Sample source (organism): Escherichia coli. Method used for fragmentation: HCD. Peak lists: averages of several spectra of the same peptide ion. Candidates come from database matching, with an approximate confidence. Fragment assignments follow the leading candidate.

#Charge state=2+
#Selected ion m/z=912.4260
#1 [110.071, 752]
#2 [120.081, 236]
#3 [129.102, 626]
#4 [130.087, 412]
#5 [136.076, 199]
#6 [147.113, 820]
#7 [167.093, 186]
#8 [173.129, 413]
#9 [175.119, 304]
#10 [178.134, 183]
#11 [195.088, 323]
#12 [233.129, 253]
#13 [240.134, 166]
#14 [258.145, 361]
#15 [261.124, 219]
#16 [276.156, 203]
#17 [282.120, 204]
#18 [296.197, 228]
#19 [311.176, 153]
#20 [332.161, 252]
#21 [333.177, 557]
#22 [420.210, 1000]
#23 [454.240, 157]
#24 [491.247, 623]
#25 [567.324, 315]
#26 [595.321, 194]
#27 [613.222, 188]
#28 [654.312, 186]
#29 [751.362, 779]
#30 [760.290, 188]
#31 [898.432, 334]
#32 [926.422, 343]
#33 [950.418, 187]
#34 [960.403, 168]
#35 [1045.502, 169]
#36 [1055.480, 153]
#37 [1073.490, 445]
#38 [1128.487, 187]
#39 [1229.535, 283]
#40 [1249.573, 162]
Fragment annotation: y1 = 147.113, y2 = 276.156, y3 = 333.177, y4 = 420.210, y5 = 491.247, y6 = 654.312, y7 = 751.362, y8 = 898.432, y10 = 1128.487, y11 = 1229.535, b6 = 595.321, b9 = 926.422, b10 = 1073.490, y1-H2O = 129.102, y1-NH3 = 130.087, y2-H2O = 258.145, b3-H2O = 296.197, b10-H2O = 1055.480, a2 = 173.129, a6 = 567.324, a10 = 1045.502, int(GH-CO) = 167.093, int(GH) = 195.088, int(PY-CO) = 233.129, int(PY) = 261.124, int(SGH) = 282.120, int(PYA) = 332.161, H immonium = 110.071, F immonium = 120.081, Y immonium = 136.076
Peptide: ISLSGHTDDFPYASGEK - 99%
Modifications: none; Formula: C80H118N20O29; Protein: Motility protein B (motB, P0AF06); Order taken from the database: I1-H6